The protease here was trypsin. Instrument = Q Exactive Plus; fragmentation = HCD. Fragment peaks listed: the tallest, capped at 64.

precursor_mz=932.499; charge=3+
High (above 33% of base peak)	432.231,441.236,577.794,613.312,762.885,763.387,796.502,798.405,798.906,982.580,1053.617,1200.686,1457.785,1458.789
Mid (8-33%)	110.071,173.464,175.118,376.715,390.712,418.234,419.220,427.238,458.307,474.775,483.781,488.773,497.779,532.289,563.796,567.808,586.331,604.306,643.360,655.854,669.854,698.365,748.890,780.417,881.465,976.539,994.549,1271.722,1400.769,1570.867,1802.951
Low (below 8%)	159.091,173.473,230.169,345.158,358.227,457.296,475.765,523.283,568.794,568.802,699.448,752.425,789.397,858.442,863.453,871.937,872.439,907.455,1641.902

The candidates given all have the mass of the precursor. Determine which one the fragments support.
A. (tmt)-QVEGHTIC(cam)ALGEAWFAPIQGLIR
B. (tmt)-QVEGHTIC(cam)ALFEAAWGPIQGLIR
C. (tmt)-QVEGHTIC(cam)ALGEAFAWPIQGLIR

C

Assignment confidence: 99%
Fragment annotation: 110.071 Imm-H, 159.091 Imm-W, 175.118 y1, 230.169 whole tag, 345.158 internal IC(cam)A, 358.227 b1, 390.712 b5²⁺, 432.231 b6-H2O²⁺, 441.236 b6²⁺, 457.296 b2, 458.307 y4, 488.773 b7-H2O²⁺, 497.779 b7²⁺, 568.794 b8-H2O²⁺, 577.794 b8²⁺, 604.306 b9-H2O²⁺, 613.312 b9²⁺, 643.360 b4, 669.854 b10²⁺, 698.365 b11²⁺, 699.448 y6, 752.425 a5, 762.885 b12²⁺, 763.387 b5-NH3, 780.417 b5, 789.397 b13-H2O²⁺, 796.502 y7, 798.405 b13²⁺, 798.906 b13²⁺ M+1, 863.453 b6-H2O, 871.937 b14²⁺, 872.439 b14²⁺ M+1, 881.465 b6, 907.455 b15²⁺, 976.539 b7-H2O, 982.580 y8, 994.549 b7, 1053.617 y9, 1200.686 y10, 1271.722 y11, 1400.769 y12, 1457.785 y13, 1458.789 y13 M+1, 1570.867 y14, 1641.902 y15